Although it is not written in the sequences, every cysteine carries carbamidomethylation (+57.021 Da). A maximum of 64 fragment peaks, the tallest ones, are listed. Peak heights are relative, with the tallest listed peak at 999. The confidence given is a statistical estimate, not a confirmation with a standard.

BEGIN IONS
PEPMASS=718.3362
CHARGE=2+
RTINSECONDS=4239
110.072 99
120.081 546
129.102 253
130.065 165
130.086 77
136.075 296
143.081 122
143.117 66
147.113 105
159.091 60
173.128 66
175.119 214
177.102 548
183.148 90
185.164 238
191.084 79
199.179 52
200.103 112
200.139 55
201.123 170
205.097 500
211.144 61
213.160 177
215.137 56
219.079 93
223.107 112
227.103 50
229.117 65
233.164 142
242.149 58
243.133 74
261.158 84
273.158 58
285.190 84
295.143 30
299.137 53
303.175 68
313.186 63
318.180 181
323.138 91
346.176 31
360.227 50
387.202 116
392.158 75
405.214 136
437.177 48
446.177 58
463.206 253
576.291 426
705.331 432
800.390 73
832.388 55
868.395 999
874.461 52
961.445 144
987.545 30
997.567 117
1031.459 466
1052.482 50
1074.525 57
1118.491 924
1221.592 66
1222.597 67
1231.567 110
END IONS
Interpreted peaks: y1 175.119; y2 303.175; y3 463.206; y4 576.291; y5 705.331; y6 868.395; y7 1031.459; y8 1118.491; y9 1231.567; b2 205.097; b3 318.180; b4 405.214; y3-NH3 446.177; b4-H2O 387.202; a2 177.102; int LS-CO 173.128; int LS 201.123; int EI-CO 215.137; int FL-CO 233.164; int EI 243.133; int FL 261.158; immonium F 120.081; immonium Y 136.075
Peptide candidates:
1. GFLSYYEICQR 0.99
Chemical formula: C65H94N16O19S | Cleavages seen: 9 of 10 | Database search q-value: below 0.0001 | Protein: Chitinase (A0A7M7QHC3) | Position in protein: 1670-1680 | Taxon: Nasonia vitripennis

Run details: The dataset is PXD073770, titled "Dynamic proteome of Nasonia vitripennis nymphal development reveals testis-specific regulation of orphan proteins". Material from Nasonia vitripennis was analysed. Cleavage enzyme: trypsin. For these measurements the instrument was Q Exactive HF.